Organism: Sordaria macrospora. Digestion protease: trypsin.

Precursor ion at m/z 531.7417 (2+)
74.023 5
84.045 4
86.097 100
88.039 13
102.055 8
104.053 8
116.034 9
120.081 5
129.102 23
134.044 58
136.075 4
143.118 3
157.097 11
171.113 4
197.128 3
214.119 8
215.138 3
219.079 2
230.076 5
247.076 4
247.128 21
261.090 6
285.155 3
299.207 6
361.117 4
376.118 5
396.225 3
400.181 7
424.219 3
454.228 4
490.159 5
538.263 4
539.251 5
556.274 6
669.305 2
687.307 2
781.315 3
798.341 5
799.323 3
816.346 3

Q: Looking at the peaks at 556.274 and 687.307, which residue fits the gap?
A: That is a gap of 131.033, so it matches methionine (M) (residue mass 131.040).

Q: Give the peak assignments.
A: 134.04: y1 +D | 247.13: y2 +L | 157.10: b2 +GV | 214.12: b3 +G | 556.27: b6 +LND | 687.31: b7 +M | 816.35: b8 +E | 116.03: y1-H2O | 424.22: b5-NH3 | 538.26: b6-H2O | 539.25: b6-NH3 | 669.31: b7-H2O | 798.34: b8-H2O | 799.32: b8-NH3 | 129.10: a2 | 143.12: internal GL-CO | 171.11: internal GL | 219.08: internal DM-CO | 230.08: internal ND | 247.08: internal DM | 261.09: internal ME | 285.16: internal GLN | 361.12: internal NDM | 376.12: internal DME | 400.18: internal GLND | 490.16: internal NDME | 84.05: imm(E-H2O) | 86.10: imm(L/I) | 88.04: imm(D) | 102.06: imm(E) | 104.05: imm(M)

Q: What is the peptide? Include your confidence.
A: GVGLNDMELD (0.99)

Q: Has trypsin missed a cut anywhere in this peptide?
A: The peptide contains none.